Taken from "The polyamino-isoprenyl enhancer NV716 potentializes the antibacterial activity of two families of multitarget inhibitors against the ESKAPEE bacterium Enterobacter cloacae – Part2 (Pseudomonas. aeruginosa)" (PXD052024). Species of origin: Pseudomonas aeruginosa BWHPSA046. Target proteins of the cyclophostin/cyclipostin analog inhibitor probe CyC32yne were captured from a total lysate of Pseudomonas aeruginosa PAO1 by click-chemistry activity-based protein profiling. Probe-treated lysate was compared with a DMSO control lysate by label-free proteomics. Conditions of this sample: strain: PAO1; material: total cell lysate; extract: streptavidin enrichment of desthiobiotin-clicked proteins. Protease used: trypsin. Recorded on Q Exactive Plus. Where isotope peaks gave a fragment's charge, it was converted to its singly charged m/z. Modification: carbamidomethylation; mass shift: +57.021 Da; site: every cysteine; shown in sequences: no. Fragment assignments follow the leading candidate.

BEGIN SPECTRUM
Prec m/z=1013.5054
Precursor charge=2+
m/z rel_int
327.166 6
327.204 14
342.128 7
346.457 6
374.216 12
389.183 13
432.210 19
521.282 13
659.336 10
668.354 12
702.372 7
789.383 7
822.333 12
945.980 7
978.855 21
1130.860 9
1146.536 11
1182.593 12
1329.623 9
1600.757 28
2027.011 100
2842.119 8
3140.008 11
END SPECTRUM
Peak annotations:
374.216  y(3) +AQR
521.282  y(4) +F
668.354  y(5) +F
1182.593  y(10)
1329.623  y(11) +M[Oxidation]
1600.757  y(14) +GDV
327.204  b(3) +IVN
Interpretation: IVNVGDVM[Oxidation]QDSALFFAQR (prob. 90%)
Modifications: oxidation on M8 | Chemical formula: C89H140N24O28S | Theoretical neutral mass: 2024.9990 Da | Precursor error: -1.3 ppm | Share of listed intensity explained: 28% | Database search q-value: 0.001 | Source protein: UDP-2,3-diacetamido-2,3-dideoxy-D-glucuronate 2-epimerase (wbpI, G3XD61) | Measured neutral mass: 2024.996 Da